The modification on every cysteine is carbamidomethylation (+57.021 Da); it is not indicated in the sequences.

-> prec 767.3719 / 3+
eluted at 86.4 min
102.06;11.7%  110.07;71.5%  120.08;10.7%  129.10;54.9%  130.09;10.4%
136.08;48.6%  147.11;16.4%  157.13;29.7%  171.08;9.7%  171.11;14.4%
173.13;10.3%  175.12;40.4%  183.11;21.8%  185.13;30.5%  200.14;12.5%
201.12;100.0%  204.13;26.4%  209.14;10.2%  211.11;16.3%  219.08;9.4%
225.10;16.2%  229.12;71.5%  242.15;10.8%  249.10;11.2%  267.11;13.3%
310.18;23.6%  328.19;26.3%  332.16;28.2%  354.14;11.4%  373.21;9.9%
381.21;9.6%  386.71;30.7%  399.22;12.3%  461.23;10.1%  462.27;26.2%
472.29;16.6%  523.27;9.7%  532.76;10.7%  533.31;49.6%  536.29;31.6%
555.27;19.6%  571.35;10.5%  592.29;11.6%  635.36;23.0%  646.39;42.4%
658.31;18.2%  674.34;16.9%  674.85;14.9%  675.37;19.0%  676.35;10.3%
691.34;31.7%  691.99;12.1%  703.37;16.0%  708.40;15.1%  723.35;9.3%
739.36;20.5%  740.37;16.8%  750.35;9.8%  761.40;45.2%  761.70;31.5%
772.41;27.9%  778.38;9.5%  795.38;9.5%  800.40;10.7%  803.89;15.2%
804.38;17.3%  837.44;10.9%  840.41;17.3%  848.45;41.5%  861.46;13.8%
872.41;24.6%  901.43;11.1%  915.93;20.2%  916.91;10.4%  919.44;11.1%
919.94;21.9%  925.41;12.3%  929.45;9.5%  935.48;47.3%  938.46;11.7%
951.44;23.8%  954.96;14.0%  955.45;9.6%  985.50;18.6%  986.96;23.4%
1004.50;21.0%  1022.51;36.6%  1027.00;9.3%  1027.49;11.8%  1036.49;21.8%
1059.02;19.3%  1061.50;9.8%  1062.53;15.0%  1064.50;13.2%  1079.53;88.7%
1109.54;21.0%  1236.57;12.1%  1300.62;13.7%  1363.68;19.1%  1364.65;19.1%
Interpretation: EVVAASHELGQDYEHVTM(ox)LR (confidence 0.98)
Monoisotopic mass: 2299.0903 Da
Intensity explained: 42%
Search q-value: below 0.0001
Species: Mus musculus
Neutral mass: 2299.094 Da
Annotated peaks:
102.06  a1
110.07  imm(H)
136.08  imm(Y)
175.12  y1
201.12  a2
211.11  b2-H2O
229.12  b2
242.15  int. VAA
310.18  b3-H2O
328.19  b3
354.14  int. SHE
381.21  b4-H2O
386.71  y6++
399.22  b4
472.29  y4-CH4SO
532.76  y8++
536.29  y4
571.35  y5-CH4SO
635.36  y5
658.31  y17+++
676.35  b7-H2O
739.36  y12++
761.70  parent-NH3+++
772.41  y6
795.38  y13-NH3++
803.89  y13++
840.41  y14-CH4SO++
872.41  y14++
915.93  y15++
951.44  y16++
954.96  y17-CH4SO++
986.96  y17++
1004.50  y18-CH4SO++
1027.49  y18-H2O++
1036.49  y18++
1064.50  y8
1236.57  b12
Another precursor seems to contribute: LAM(ox)LQEHVGNLGSSSDLASTVR, charge 3, m/z 767.72; its peaks: b2 185.13, b3 332.16, y4 462.27, y6 646.39, y8 848.45, y9 935.48, y10 1022.51, y11 1079.53, b10 1109.54, y14 1363.68

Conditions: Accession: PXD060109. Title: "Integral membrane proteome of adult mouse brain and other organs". The origin of the sample is Mus musculus. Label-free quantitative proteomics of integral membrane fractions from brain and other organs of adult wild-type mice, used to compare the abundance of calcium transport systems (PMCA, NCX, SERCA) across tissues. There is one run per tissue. Proteins were proteolysed with trypsin.